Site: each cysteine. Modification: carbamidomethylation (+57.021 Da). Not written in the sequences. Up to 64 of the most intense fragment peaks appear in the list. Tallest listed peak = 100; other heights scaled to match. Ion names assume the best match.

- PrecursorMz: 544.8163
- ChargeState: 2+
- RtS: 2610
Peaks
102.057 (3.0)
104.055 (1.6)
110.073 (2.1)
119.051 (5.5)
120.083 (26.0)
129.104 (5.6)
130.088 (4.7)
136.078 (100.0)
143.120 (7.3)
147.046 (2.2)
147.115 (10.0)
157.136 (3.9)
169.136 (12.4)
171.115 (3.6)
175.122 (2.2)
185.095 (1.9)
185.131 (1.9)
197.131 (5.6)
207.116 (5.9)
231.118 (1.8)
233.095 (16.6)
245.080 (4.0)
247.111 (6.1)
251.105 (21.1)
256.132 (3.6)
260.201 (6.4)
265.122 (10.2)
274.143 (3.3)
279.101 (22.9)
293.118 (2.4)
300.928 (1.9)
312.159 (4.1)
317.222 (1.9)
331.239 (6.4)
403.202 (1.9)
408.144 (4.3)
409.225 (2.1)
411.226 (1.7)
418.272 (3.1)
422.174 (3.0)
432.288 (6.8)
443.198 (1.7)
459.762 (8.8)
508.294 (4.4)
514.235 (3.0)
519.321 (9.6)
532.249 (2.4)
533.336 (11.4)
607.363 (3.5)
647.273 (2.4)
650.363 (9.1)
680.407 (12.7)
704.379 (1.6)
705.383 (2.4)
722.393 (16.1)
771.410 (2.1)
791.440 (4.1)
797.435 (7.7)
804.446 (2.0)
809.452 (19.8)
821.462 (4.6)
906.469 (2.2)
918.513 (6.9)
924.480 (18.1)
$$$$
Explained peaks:
* 175.122 = y1
* 409.225 = y3
* 508.294 = y4
* 607.363 = y5
* 722.393 = y6
* 821.462 = y7
* 918.513 = y8
* 459.762 = y8²⁺
* 171.115 = b2
* 680.407 = b7
* 704.379 = y6-H2O
* 143.120 = a2
* 312.159 = PVD internal
* 411.226 = VPVD internal
* 136.078 = Y immonium
First choice: AVPVDVVYAR
Assignment confidence: 99%
Could also be: n/a
Elemental formula: C50H81N13O14 | Theoretical neutral mass: 1087.6026 Da | Precursor error: +14.2 ppm | Matched intensity: 36% | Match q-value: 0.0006 | Species: Brochothrix thermosphacta
Probable co-eluting peptide: YDEFTTALK (2+), giving y1 147.115, y2 260.201, b2 279.101, y3 331.239, b3 408.144, y4 432.288, y5 533.336, y7 809.452, y8 924.480

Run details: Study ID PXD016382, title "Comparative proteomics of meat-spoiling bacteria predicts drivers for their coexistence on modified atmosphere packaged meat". The sample: material: bacterial cells; medium: meat simulation medium; time: exponential growth phase. The proteins underwent trypsin digestion. Measured on Q Exactive HF-X (HCD).